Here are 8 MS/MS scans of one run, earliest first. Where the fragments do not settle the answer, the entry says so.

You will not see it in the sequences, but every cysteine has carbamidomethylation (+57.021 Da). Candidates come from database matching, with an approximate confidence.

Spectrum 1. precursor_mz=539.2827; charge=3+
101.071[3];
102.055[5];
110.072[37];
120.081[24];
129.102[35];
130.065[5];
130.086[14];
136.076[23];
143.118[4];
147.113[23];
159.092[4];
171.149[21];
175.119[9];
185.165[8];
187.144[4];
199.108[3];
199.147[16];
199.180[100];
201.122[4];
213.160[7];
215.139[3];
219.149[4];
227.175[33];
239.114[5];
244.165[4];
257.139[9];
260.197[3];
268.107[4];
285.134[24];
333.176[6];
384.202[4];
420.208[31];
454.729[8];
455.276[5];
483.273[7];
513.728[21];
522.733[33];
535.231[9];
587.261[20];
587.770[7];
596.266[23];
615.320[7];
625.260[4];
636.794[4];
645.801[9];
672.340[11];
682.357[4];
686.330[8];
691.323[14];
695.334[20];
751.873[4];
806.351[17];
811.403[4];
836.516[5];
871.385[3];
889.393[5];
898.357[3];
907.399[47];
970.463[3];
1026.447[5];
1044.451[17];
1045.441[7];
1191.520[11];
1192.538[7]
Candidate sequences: {"LIVVFHTDGVDSGEK": 0.99}
Formula: C72H114N18O24 | Bonds covered: 12 of 14 | From protein: Cubilin (Cubn, Q9JLB4) | Protein positions: 1366-1380
Matched peaks:
101.071[3] = ?;
102.055[5] = immonium E;
110.072[37] = immonium H;
120.081[24] = immonium F;
129.102[35] = y1-H2O+;
130.065[5] = ?;
130.086[14] = y1-NH3+;
136.076[23] = ?;
143.118[4] = ?;
147.113[23] = y1+;
159.092[4] = ?;
171.149[21] = ?;
175.119[9] = ?;
185.165[8] = int. IV-CO;
187.144[4] = ?;
199.108[3] = ?;
199.147[16] = ?;
199.180[100] = a2+;
201.122[4] = ?;
213.160[7] = int. IV;
215.139[3] = ?;
219.149[4] = ?;
227.175[33] = b2+;
239.114[5] = int. HT;
244.165[4] = ?;
257.139[9] = int. FH-CO;
260.197[3] = ?;
268.107[4] = ?;
285.134[24] = int. FH;
333.176[6] = y3+;
384.202[4] = int. VFH;
420.208[31] = y4+;
454.729[8] = ?;
455.276[5] = ?;
483.273[7] = int. VVFH;
513.728[21] = y10-H2O++;
522.733[33] = y10++;
535.231[9] = y5+;
587.261[20] = y11-H2O++;
587.770[7] = ?;
596.266[23] = y11++;
615.320[7] = ?;
625.260[4] = ?;
636.794[4] = y12-H2O++;
645.801[9] = y12++;
672.340[11] = ?;
682.357[4] = ?;
686.330[8] = y13-H2O++;
691.323[14] = y7+;
695.334[20] = y13++;
751.873[4] = y14++;
806.351[17] = y8+;
811.403[4] = ?;
836.516[5] = ?;
871.385[3] = ?;
889.393[5] = y9-H2O+;
898.357[3] = ?;
907.399[47] = y9+;
970.463[3] = ?;
1026.447[5] = y10-H2O+;
1044.451[17] = y10+;
1045.441[7] = ?;
1191.520[11] = y11+;
1192.538[7] = ?

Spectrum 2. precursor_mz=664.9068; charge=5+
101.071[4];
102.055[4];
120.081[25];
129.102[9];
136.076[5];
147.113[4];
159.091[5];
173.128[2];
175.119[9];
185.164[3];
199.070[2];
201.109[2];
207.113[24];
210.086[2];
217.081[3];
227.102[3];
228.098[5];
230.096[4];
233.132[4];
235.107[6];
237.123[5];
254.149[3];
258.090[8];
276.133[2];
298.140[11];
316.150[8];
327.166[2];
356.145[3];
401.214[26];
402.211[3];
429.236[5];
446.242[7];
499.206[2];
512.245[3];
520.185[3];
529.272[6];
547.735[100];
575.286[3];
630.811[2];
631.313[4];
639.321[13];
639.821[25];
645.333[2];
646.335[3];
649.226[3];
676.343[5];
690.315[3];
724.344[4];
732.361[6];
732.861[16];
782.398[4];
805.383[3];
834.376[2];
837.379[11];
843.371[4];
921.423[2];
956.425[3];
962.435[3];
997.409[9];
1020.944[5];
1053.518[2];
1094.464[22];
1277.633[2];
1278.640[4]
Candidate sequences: {"GSTVM(ox)IPSYALHHDPQHWSEPEEFQPER": 0.60}
Matched peaks:
101.071[4] = immonium Q;
102.055[4] = immonium E;
120.081[25] = immonium F;
129.102[9] = ?;
136.076[5] = immonium Y;
147.113[4] = ?;
159.091[5] = immonium W;
173.128[2] = ?;
175.119[9] = y1+;
185.164[3] = ?;
199.070[2] = ?;
201.109[2] = y3++;
207.113[24] = ?;
210.086[2] = ?;
217.081[3] = ?;
227.102[3] = ?;
228.098[5] = b3-H2O+;
230.096[4] = ?;
233.132[4] = ?;
235.107[6] = ?;
237.123[5] = ?;
254.149[3] = ?;
258.090[8] = ?;
276.133[2] = ?;
298.140[11] = ?;
316.150[8] = ?;
327.166[2] = b4-H2O+;
356.145[3] = ?;
401.214[26] = y3+;
402.211[3] = ?;
429.236[5] = ?;
446.242[7] = ?;
499.206[2] = ?;
512.245[3] = y4-NH3+;
520.185[3] = ?;
529.272[6] = y4+;
547.735[100] = ?;
575.286[3] = ?;
630.811[2] = ?;
631.313[4] = ?;
639.321[13] = ?;
639.821[25] = ?;
645.333[2] = ?;
646.335[3] = ?;
649.226[3] = ?;
676.343[5] = y5+;
690.315[3] = ?;
724.344[4] = ?;
732.361[6] = ?;
732.861[16] = ?;
782.398[4] = ?;
805.383[3] = y6+;
834.376[2] = ?;
837.379[11] = ?;
843.371[4] = ?;
921.423[2] = ?;
956.425[3] = ?;
962.435[3] = ?;
997.409[9] = ?;
1020.944[5] = ?;
1053.518[2] = ?;
1094.464[22] = ?;
1277.633[2] = ?;
1278.640[4] = ?
Likely interfering peptide: SFPCFDEPAMK [z=2] - 147.113 [y1+], 235.107 [b2+], 446.242 [y4+], 575.286 [y5+], 690.315 [y6+], 837.379 [y7+], 997.409 [y8+], 1094.464 [y9+]

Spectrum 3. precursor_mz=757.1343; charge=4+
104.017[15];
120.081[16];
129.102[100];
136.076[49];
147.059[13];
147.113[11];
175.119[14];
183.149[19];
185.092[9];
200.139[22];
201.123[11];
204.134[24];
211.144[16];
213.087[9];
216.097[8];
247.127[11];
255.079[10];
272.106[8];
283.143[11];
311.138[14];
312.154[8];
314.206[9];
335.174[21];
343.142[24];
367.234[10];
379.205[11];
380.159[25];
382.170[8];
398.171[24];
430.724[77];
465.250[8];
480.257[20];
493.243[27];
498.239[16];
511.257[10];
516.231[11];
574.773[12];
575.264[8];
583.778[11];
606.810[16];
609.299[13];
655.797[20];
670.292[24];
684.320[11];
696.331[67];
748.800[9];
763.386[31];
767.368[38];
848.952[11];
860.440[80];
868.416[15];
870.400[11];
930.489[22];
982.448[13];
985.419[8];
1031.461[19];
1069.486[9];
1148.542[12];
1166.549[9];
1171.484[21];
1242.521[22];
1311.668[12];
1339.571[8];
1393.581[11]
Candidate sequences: {"AKPLPDVLEEEKIYAYPSNTASETGFR": 0.90}
Formula: C136H209N33O45 | Bonds covered: 12 of 26 | From protein: Transmembrane protein 192 (Tmem192, Q9CXT7) | Protein positions: 200-226
Matched peaks:
104.017[15] = ?;
120.081[16] = immonium F;
129.102[100] = ?;
136.076[49] = immonium Y;
147.059[13] = ?;
147.113[11] = ?;
175.119[14] = y1+;
183.149[19] = ?;
185.092[9] = ?;
200.139[22] = b2+;
201.123[11] = ?;
204.134[24] = ?;
211.144[16] = ?;
213.087[9] = ?;
216.097[8] = ?;
247.127[11] = ?;
255.079[10] = ?;
272.106[8] = ?;
283.143[11] = ?;
311.138[14] = ?;
312.154[8] = int. PDV;
314.206[9] = ?;
335.174[21] = ?;
343.142[24] = ?;
367.234[10] = ?;
379.205[11] = y3+;
380.159[25] = ?;
382.170[8] = ?;
398.171[24] = int. YAY;
430.724[77] = ?;
465.250[8] = ?;
480.257[20] = y4+;
493.243[27] = ?;
498.239[16] = ?;
511.257[10] = int. IYAY;
516.231[11] = int. EEEK;
574.773[12] = y11-H2O++;
575.264[8] = y11-NH3++;
583.778[11] = y11++;
606.810[16] = ?;
609.299[13] = y5+;
655.797[20] = ?;
670.292[24] = ?;
684.320[11] = ?;
696.331[67] = y6+;
748.800[9] = ?;
763.386[31] = ?;
767.368[38] = y7+;
848.952[11] = b15++;
860.440[80] = ?;
868.416[15] = y8+;
870.400[11] = ?;
930.489[22] = b16++;
982.448[13] = y9+;
985.419[8] = ?;
1031.461[19] = ?;
1069.486[9] = y10+;
1148.542[12] = y11-H2O+;
1166.549[9] = y11+;
1171.484[21] = ?;
1242.521[22] = ?;
1311.668[12] = ?;
1339.571[8] = ?;
1393.581[11] = ?

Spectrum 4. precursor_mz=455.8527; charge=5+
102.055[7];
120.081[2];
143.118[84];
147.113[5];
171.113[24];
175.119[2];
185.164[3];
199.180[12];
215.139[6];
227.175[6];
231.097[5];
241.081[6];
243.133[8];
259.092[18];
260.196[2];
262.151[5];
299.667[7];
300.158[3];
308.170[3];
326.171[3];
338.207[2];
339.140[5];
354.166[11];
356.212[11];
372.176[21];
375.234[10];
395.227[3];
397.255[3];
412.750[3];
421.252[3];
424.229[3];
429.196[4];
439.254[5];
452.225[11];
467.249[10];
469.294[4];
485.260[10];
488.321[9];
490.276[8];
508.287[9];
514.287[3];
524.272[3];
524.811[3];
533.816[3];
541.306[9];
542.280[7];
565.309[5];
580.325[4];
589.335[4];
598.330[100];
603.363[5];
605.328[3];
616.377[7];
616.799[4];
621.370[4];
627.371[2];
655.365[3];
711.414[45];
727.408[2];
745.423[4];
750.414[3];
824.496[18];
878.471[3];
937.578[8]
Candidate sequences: {"KYLAEIVLIDDFSNKEHLK": 0.90}
Formula: C105H167N25O31 | Bonds covered: 5 of 18 | From protein: N-acetylgalactosaminyltransferase 7 (Galnt7, Q80VA0) | Protein positions: 237-255
Matched peaks:
102.055[7] = immonium E;
120.081[2] = immonium F;
143.118[84] = ?;
147.113[5] = y1+;
171.113[24] = ?;
175.119[2] = ?;
185.164[3] = ?;
199.180[12] = ?;
215.139[6] = ?;
227.175[6] = ?;
231.097[5] = ?;
241.081[6] = ?;
243.133[8] = ?;
259.092[18] = ?;
260.196[2] = y2+;
262.151[5] = ?;
299.667[7] = ?;
300.158[3] = ?;
308.170[3] = ?;
326.171[3] = ?;
338.207[2] = ?;
339.140[5] = ?;
354.166[11] = ?;
356.212[11] = ?;
372.176[21] = ?;
375.234[10] = ?;
395.227[3] = ?;
397.255[3] = y3+;
412.750[3] = ?;
421.252[3] = ?;
424.229[3] = ?;
429.196[4] = ?;
439.254[5] = ?;
452.225[11] = ?;
467.249[10] = ?;
469.294[4] = ?;
485.260[10] = ?;
488.321[9] = ?;
490.276[8] = ?;
508.287[9] = y4-H2O+;
514.287[3] = ?;
524.272[3] = ?;
524.811[3] = ?;
533.816[3] = ?;
541.306[9] = ?;
542.280[7] = ?;
565.309[5] = ?;
580.325[4] = ?;
589.335[4] = ?;
598.330[100] = ?;
603.363[5] = ?;
605.328[3] = b5+;
616.377[7] = ?;
616.799[4] = y10++;
621.370[4] = ?;
627.371[2] = ?;
655.365[3] = ?;
711.414[45] = ?;
727.408[2] = ?;
745.423[4] = ?;
750.414[3] = ?;
824.496[18] = ?;
878.471[3] = ?;
937.578[8] = ?

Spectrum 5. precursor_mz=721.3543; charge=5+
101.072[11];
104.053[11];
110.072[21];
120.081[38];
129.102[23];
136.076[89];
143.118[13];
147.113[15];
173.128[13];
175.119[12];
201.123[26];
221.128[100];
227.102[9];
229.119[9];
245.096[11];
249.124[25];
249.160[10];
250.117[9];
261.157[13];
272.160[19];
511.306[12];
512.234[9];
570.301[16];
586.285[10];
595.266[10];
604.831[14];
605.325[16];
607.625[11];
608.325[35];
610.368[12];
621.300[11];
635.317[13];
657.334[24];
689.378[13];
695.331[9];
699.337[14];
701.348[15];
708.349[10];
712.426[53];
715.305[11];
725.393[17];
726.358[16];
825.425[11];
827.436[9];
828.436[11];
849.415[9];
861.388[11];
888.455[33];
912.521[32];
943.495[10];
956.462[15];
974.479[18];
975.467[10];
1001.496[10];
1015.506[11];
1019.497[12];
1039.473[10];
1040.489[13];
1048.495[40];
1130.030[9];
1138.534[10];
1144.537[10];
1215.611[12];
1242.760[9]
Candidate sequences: {"TFPNHYTIVTGLYPESHGIIDNNMYDVHLNK": 0.90}
Formula: C163H240N42O49S | Bonds covered: 12 of 30 | From protein: Ectonucleotide pyrophosphatase/phosphodiesterase family member 3 (Enpp3, Q6DYE8) | Protein positions: 205-235
Matched peaks:
101.072[11] = ?;
104.053[11] = immonium M;
110.072[21] = immonium H;
120.081[38] = immonium F;
129.102[23] = y1-H2O+;
136.076[89] = immonium Y;
143.118[13] = ?;
147.113[15] = y1+;
173.128[13] = int. VT-CO;
175.119[12] = ?;
201.123[26] = int. VT;
221.128[100] = a2+;
227.102[9] = int. PE;
229.119[9] = int. ID;
245.096[11] = ?;
249.124[25] = b2+;
249.160[10] = ?;
250.117[9] = ?;
261.157[13] = y2+;
272.160[19] = int. TGL;
511.306[12] = y4+;
512.234[9] = ?;
570.301[16] = ?;
586.285[10] = ?;
595.266[10] = ?;
604.831[14] = ?;
605.325[16] = ?;
607.625[11] = ?;
608.325[35] = ?;
610.368[12] = y5+;
621.300[11] = int. PESHGI;
635.317[13] = ?;
657.334[24] = ?;
689.378[13] = ?;
695.331[9] = ?;
699.337[14] = y18+++;
701.348[15] = ?;
708.349[10] = ?;
712.426[53] = ?;
715.305[11] = ?;
725.393[17] = y6+;
726.358[16] = int. PNHYTI;
825.425[11] = ?;
827.436[9] = ?;
828.436[11] = ?;
849.415[9] = ?;
861.388[11] = b7+;
888.455[33] = y7+;
912.521[32] = ?;
943.495[10] = ?;
956.462[15] = b8-H2O+;
974.479[18] = b8+;
975.467[10] = ?;
1001.496[10] = y8-H2O+;
1015.506[11] = ?;
1019.497[12] = y8+;
1039.473[10] = y18-H2O++;
1040.489[13] = ?;
1048.495[40] = y18++;
1130.030[9] = y19++;
1138.534[10] = ?;
1144.537[10] = ?;
1215.611[12] = ?;
1242.760[9] = ?

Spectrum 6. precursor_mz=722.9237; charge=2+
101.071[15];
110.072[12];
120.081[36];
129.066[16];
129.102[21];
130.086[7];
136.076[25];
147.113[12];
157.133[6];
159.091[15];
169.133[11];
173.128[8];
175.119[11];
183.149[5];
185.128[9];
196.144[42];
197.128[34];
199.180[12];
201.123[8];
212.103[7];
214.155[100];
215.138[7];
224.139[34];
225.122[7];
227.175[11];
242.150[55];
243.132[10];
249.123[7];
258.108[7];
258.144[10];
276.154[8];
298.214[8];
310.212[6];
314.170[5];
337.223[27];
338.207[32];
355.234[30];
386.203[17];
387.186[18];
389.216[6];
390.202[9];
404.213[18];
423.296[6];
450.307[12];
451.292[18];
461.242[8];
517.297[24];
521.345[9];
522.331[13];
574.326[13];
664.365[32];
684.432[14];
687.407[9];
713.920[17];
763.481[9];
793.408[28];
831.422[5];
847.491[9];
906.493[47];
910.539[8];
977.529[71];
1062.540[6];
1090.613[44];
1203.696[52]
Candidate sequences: {"QILLALEFLQEK": 0.99}
Formula: C68H113N15O19 | Bonds covered: 10 of 11 | From protein: Tyrosine-protein kinase STYK1 (Styk1, Q6J9G1) | Protein positions: 239-250
Matched peaks:
101.071[15] = a1+;
110.072[12] = ?;
120.081[36] = immonium F;
129.066[16] = ?;
129.102[21] = y1-H2O+;
130.086[7] = y1-NH3+;
136.076[25] = ?;
147.113[12] = y1+;
157.133[6] = int. LA-CO;
159.091[15] = ?;
169.133[11] = ?;
173.128[8] = ?;
175.119[11] = ?;
183.149[5] = ?;
185.128[9] = int. LA;
196.144[42] = ?;
197.128[34] = ?;
199.180[12] = int. IL-CO;
201.123[8] = ?;
212.103[7] = ?;
214.155[100] = a2+;
215.138[7] = int. LE-CO;
224.139[34] = b2-H2O+;
225.122[7] = b2-NH3+;
227.175[11] = int. IL;
242.150[55] = b2+;
243.132[10] = int. LE;
249.123[7] = ?;
258.108[7] = int. QE;
258.144[10] = y2-H2O+;
276.154[8] = y2+;
298.214[8] = int. LLA;
310.212[6] = ?;
314.170[5] = int. ALE;
337.223[27] = b3-H2O+;
338.207[32] = b3-NH3+;
355.234[30] = b3+;
386.203[17] = y3-H2O+;
387.186[18] = y3-NH3+;
389.216[6] = int. FLQ;
390.202[9] = int. LEF;
404.213[18] = y3+;
423.296[6] = ?;
450.307[12] = b4-H2O+;
451.292[18] = b4-NH3+;
461.242[8] = int. ALEF;
517.297[24] = y4+;
521.345[9] = b5-H2O+;
522.331[13] = b5-NH3+;
574.326[13] = ?;
664.365[32] = y5+;
684.432[14] = ?;
687.407[9] = ?;
713.920[17] = parent-H2O++;
763.481[9] = ?;
793.408[28] = y6+;
831.422[5] = ?;
847.491[9] = ?;
906.493[47] = y7+;
910.539[8] = b8-H2O+;
977.529[71] = y8+;
1062.540[6] = ?;
1090.613[44] = y9+;
1203.696[52] = y10+

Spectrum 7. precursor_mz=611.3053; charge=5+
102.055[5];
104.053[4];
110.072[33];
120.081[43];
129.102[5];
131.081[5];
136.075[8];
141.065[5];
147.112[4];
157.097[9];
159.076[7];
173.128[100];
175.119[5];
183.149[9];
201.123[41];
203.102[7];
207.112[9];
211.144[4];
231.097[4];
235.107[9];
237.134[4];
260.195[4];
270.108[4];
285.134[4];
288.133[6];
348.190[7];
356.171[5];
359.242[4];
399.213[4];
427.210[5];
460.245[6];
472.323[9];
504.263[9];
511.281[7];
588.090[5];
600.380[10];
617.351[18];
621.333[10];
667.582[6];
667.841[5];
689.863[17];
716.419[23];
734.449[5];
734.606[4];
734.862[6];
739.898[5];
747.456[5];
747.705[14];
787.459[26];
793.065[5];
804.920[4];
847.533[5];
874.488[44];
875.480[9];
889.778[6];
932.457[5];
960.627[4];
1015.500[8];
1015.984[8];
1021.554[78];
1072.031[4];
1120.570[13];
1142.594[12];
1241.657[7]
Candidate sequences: {"VGTEAAFHPIEEYMVHVEEHFQLLAR": 0.99}
Formula: C139H206N36O40S | Bonds covered: 15 of 25 | From protein: Alpha-(1,6)-fucosyltransferase (Fut8, Q9WTS2) | Protein positions: 370-395
Matched peaks:
102.055[5] = immonium E;
104.053[4] = immonium M;
110.072[33] = immonium H;
120.081[43] = immonium F;
129.102[5] = a2+;
131.081[5] = ?;
136.075[8] = immonium Y;
141.065[5] = ?;
147.112[4] = ?;
157.097[9] = b2+;
159.076[7] = ?;
173.128[100] = ?;
175.119[5] = y1+;
183.149[9] = ?;
201.123[41] = ?;
203.102[7] = ?;
207.112[9] = ?;
211.144[4] = ?;
231.097[4] = ?;
235.107[9] = ?;
237.134[4] = ?;
260.195[4] = ?;
270.108[4] = ?;
285.134[4] = ?;
288.133[6] = ?;
348.190[7] = ?;
356.171[5] = int. AFH;
359.242[4] = y3+;
399.213[4] = ?;
427.210[5] = int. AAFH;
460.245[6] = y11+++;
472.323[9] = y4+;
504.263[9] = ?;
511.281[7] = ?;
588.090[5] = ?;
600.380[10] = y5+;
617.351[18] = ?;
621.333[10] = y10++;
667.582[6] = ?;
667.841[5] = ?;
689.863[17] = y11++;
716.419[23] = ?;
734.449[5] = ?;
734.606[4] = ?;
734.862[6] = ?;
739.898[5] = ?;
747.456[5] = y6+;
747.705[14] = ?;
787.459[26] = ?;
793.065[5] = y19+++;
804.920[4] = y13++;
847.533[5] = ?;
874.488[44] = ?;
875.480[9] = ?;
889.778[6] = ?;
932.457[5] = y23+++;
960.627[4] = ?;
1015.500[8] = y16++;
1015.984[8] = ?;
1021.554[78] = ?;
1072.031[4] = y17++;
1120.570[13] = y18++;
1142.594[12] = y9+;
1241.657[7] = y10+
Likely interfering peptide: SIFSAVLDELK [z=2] - 147.112 [y1+], 201.123 [b2+], 260.195 [y2+], 348.190 [b3+], 504.263 [y4+], 617.351 [y5+], 716.419 [y6+], 787.459 [y7+], 874.488 [y8+], 1021.554 [y9+]

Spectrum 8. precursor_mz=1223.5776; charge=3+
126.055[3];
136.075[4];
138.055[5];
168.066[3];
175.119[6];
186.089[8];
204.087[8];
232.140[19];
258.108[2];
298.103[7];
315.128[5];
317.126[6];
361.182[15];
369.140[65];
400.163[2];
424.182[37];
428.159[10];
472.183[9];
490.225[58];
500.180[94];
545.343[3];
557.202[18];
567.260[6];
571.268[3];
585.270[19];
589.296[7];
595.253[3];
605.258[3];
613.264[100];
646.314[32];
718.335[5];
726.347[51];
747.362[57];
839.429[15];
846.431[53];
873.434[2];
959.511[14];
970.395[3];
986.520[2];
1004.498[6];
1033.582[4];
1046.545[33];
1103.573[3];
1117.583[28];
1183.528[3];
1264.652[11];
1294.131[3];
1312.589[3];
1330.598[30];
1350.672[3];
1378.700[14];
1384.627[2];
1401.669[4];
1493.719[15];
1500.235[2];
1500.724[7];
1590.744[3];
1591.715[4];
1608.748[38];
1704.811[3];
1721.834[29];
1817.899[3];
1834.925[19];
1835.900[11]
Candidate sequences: {"(pyro)-QMGQEIGNELDEQNEIIDDLANLVENTDEKLR": 0.90}
Formula: C152H246N42O61S | Bonds covered: 8 of 31 | From protein: Syntaxin-8 (Stx8, O88983) | Protein positions: 167-198
Matched peaks:
126.055[3] = ?;
136.075[4] = ?;
138.055[5] = ?;
168.066[3] = ?;
175.119[6] = y1+;
186.089[8] = ?;
204.087[8] = ?;
232.140[19] = ?;
258.108[2] = ?;
298.103[7] = ?;
315.128[5] = ?;
317.126[6] = ?;
361.182[15] = ?;
369.140[65] = ?;
400.163[2] = a4+;
424.182[37] = ?;
428.159[10] = b4+;
472.183[9] = ?;
490.225[58] = ?;
500.180[94] = ?;
545.343[3] = y4+;
557.202[18] = b5+;
567.260[6] = ?;
571.268[3] = ?;
585.270[19] = ?;
589.296[7] = ?;
595.253[3] = ?;
605.258[3] = ?;
613.264[100] = ?;
646.314[32] = ?;
718.335[5] = ?;
726.347[51] = ?;
747.362[57] = ?;
839.429[15] = ?;
846.431[53] = ?;
873.434[2] = ?;
959.511[14] = ?;
970.395[3] = b9+;
986.520[2] = ?;
1004.498[6] = y8+;
1033.582[4] = ?;
1046.545[33] = ?;
1103.573[3] = y9+;
1117.583[28] = ?;
1183.528[3] = ?;
1264.652[11] = ?;
1294.131[3] = ?;
1312.589[3] = ?;
1330.598[30] = ?;
1350.672[3] = ?;
1378.700[14] = ?;
1384.627[2] = ?;
1401.669[4] = ?;
1493.719[15] = ?;
1500.235[2] = y26++;
1500.724[7] = y26++ 13C;
1590.744[3] = ?;
1591.715[4] = ?;
1608.748[38] = ?;
1704.811[3] = y30-H2O++;
1721.834[29] = ?;
1817.899[3] = ?;
1834.925[19] = ?;
1835.900[11] = ?

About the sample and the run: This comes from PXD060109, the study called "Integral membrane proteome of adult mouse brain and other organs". Taxonomy: Mus musculus. Recorded for this sample: genotype: wild type; material: intestine; extract: integral membrane fraction (carbonate-extracted); time: adult. The protease used was trypsin.